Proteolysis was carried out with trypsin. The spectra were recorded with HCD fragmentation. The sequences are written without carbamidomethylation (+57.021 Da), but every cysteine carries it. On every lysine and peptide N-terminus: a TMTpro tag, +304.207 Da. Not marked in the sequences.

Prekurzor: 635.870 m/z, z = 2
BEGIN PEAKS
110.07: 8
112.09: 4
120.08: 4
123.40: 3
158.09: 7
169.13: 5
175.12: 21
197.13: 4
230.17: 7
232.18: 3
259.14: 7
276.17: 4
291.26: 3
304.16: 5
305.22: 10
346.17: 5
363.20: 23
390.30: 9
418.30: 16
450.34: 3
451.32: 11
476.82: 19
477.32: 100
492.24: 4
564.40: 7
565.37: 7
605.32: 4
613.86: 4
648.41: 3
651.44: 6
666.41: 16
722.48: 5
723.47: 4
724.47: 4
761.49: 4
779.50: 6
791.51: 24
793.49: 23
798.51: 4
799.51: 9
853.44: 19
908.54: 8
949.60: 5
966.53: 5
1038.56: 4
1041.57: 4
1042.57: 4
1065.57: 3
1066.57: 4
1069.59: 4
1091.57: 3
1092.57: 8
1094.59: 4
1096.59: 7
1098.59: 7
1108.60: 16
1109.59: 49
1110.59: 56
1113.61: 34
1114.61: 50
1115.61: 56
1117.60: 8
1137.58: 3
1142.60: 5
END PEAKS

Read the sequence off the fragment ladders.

The neutral mass of the precursor (m/z 635.870, 2+) is 1269.725 Da.

Take water plus a proton (19.018) as the start and read the y series from the C-terminus:
y1 175.12: +156.10 = R
y2 276.17: +101.05 = T
y3 363.20: +87.03 = S
y4 492.24: +129.04 = E
y5 605.32: +113.08 = L/I
y7 853.44: +248.12 = a gap (could be F + T, in either order)
Interval from the last y ion to the full peptide (MH+): 417.29 = L/I with the terminal +304.21

We read the b series from the N-terminus, starting from a proton (1.007):
b1 418.30: +417.29 = L/I with the terminal +304.21
b2 565.37: +147.07 = F
b3 666.41: +101.04 = T
b4 779.50: +113.09 = L/I
b5 908.54: +129.04 = E
End of the b ladder to MH+ - H2O: 344.18 = a stretch that the mass alone does not identify

The spectrum matches IFTIESTR, whose calculated mass is 1269.725 Da. The mass differences alone cannot distinguish L from I.

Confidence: near certain, 99%
Interpreted peaks:
175.12  y1 +R
276.17  y2 +T
363.20  y3 +S
492.24  y4 +E
605.32  y5 +I
853.44  y7 +FT
418.30  b1 +I
565.37  b2 +F
666.41  b3 +T
779.50  b4 +I
908.54  b5 +E
158.09  y1-NH3
259.14  y2-NH3
346.17  y3-NH3
648.41  b3-H2O
761.49  b4-H2O
390.30  a1
112.09  imm. R-NH3
120.08  imm. F
305.22  intact tag